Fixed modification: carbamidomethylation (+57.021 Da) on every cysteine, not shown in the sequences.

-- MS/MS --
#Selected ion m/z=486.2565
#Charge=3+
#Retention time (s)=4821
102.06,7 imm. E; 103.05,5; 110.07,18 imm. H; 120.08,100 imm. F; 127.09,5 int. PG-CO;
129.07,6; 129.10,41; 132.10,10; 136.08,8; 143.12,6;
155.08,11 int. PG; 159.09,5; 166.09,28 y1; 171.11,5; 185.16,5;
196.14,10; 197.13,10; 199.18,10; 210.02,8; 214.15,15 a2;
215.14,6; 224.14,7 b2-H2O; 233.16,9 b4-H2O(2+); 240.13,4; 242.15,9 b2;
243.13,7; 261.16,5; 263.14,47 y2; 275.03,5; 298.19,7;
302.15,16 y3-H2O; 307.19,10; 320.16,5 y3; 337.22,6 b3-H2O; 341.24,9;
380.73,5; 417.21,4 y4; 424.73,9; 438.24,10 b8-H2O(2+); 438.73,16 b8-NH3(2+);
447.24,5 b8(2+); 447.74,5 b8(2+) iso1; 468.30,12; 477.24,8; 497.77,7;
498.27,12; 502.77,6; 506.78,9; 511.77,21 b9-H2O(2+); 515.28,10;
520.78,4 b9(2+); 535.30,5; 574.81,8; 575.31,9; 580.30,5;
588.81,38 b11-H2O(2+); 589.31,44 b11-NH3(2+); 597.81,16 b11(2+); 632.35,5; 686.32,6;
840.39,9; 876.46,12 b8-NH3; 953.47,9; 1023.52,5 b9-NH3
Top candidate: QILKEGSHFPGPF
Estimated confidence: near certain
Lower-ranked matches: none
Matched intensity: 59%
Cleavages seen: 6 of 12
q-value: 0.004
Source protein: Gamma-interferon-inducible protein 16 (IFI16, Q16666)
Order not fixed by the main ion series: Q1-I2, L3-H8

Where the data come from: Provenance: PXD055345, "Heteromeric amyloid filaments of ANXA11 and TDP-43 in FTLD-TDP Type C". Species of origin: Homo sapiens. Experimental condition: material: prefrontal cortex, sarkosyl-insoluble filament extract; clinical group: FTLD-TDP type C; extract: sarkosyl-insoluble, chymotrypsin digest; fraction: 1. Protein cleavage by chymotrypsin. Tandem mass spectra were obtained on Q Exactive Plus by means of HCD fragmentation.